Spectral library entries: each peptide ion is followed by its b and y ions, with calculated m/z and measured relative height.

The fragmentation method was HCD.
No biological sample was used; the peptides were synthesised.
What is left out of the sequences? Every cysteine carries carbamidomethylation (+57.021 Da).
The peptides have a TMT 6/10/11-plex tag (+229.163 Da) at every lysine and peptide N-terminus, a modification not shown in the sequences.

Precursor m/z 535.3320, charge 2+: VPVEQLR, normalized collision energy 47
175.119(829) [y1+] / 288.203(110) [y2+] / 329.239(999) [b1+] / 416.262(270) [y3+] / 426.291(80) [b2+] / 525.360(270) [b3+] / 545.304(80) [y4+] / 644.373(90) [y5+] /
654.402(200) [b4+] / 741.425(480) [y6+] / 782.461(60) [b5+]

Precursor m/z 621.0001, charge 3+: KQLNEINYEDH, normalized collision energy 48
156.077(999) [y1+] / 271.104(190) [y2+] / 294.218(100) [b1++] / 358.247(240) [b2++] / 400.146(10) [y3+] / 414.789(140) [b3++] / 471.810(340) [b4++] / 536.332(280) [b5++] /
587.428(60) [b1+] / 592.874(20) [b6++] / 649.895(20) [b7++] / 715.487(30) [b2+] / 828.571(10) [b3+] / 942.614(30) [b4+] / 1071.656(20) [b5+]

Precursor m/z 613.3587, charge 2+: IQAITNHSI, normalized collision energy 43
110.071(999) [imm(H)] / 132.102(20) [y1+] / 219.134(40) [y2+] / 343.254(200) [b1+] / 356.193(50) [y3+] / 471.313(320) [b2+] / 504.295(30) [b7++] / 542.350(549) [b3+] /
547.811(10) [b8++] / 655.434(310) [b4+] / 756.482(200) [b5+] / 870.525(210) [b6+]

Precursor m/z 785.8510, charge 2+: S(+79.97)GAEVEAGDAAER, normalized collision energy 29
175.119(380) [y1+] / 304.162(30) [y2+] / 375.199(50) [y3+] / 397.169(460) [b1+] / 446.236(999) [y4+] / 454.190(30) [b2+] / 525.227(120) [b3+] / 561.263(30) [y5+] /
618.284(80) [y6+] / 654.270(190) [b4+] / 689.321(310) [y7+] / 753.338(190) [b5+] / 818.364(140) [y8+] / 882.381(160) [b6+] / 917.432(180) [y9+] / 953.418(50) [b7+] /
1010.439(20) [b8+] / 1046.475(100) [y10+] / 1117.512(50) [y11+] / 1125.466(190) [b9+] / 1174.533(220) [y12+] / 1196.503(20) [b10+] / 1267.541(30) [b11+] / 1396.583(50) [b12+]

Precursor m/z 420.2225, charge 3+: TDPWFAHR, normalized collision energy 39
156.593(50) [y2++] / 175.119(509) [y1+] / 192.111(20) [y3++] / 265.645(20) [y4++] / 312.178(130) [y2+] / 331.218(130) [b1+] / 383.215(380) [y3+] / 446.245(999) [b2+] /
530.283(370) [y4+] / 543.298(190) [b3+] / 716.363(40) [y5+] / 729.377(40) [b4+]